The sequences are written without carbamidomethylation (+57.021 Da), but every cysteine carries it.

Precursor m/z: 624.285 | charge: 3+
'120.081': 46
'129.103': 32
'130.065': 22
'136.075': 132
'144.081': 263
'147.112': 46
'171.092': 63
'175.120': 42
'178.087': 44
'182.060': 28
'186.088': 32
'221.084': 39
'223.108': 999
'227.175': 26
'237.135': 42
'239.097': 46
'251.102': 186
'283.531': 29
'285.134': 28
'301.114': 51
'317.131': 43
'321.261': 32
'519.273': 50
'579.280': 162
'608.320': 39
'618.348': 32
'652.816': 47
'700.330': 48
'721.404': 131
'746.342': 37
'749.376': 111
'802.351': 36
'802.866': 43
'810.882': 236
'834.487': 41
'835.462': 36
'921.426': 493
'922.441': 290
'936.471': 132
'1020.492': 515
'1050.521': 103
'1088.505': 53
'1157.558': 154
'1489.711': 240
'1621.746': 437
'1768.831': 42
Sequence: SYMGQFHVGDMVNVMR (0.99)
Modified residues: none; Chemical formula: C80H123N23O23S3; Calculated monoisotopic mass: 1869.8324 Da; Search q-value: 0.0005; Protein: DNA damage-binding protein 1 (LOC113492460, A0A7E5VBV3); Location: 990-1005; Neutral mass: 1869.833 Da; Peptide ends: one end was not made by the enzyme; Order taken from the database: S1-Y2, G4-Q5, G9-D10, N13-M15
Labelled peaks:
'120.081': 46 [imm(F)]
'129.103': 32 [none]
'130.065': 22 [none]
'136.075': 132 [imm(Y)]
'144.081': 263 [none]
'147.112': 46 [none]
'171.092': 63 [none]
'175.120': 42 [y(1)]
'178.087': 44 [none]
'182.060': 28 [none]
'186.088': 32 [int GQ]
'221.084': 39 [none]
'223.108': 999 [a(2)]
'227.175': 26 [none]
'237.135': 42 [int HV]
'239.097': 46 [none]
'251.102': 186 [b(2)]
'283.531': 29 [none]
'285.134': 28 [int FH]
'301.114': 51 [none]
'317.131': 43 [none]
'321.261': 32 [none]
'519.273': 50 [y(4)]
'579.280': 162 [y(10)²⁺]
'608.320': 39 [none]
'618.348': 32 [y(5)]
'652.816': 47 [y(11)²⁺]
'700.330': 48 [none]
'721.404': 131 [none]
'746.342': 37 [none]
'749.376': 111 [y(6)]
'802.351': 36 [y(14)-NH3²⁺]
'802.866': 43 [none]
'810.882': 236 [y(14)²⁺]
'834.487': 41 [none]
'835.462': 36 [none]
'921.426': 493 [y(8)]
'922.441': 290 [none]
'936.471': 132 [none]
'1020.492': 515 [y(9)]
'1050.521': 103 [none]
'1088.505': 53 [none]
'1157.558': 154 [y(10)]
'1489.711': 240 [y(13)]
'1621.746': 437 [none]
'1768.831': 42 [none]

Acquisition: Species in the dataset: Spodoptera frugiperda and Trichoplusia ni. The sample: strain: High Five; material: cells; extract: tryptic peptides, high pH reversed-phase prefractionated; method: MaxQuant Andromeda peak list, HCD FTMS. Digested with trypsin. These are deconvoluted peaks, so an ion of higher charge, the precursor included, can appear at its 1+ m/z.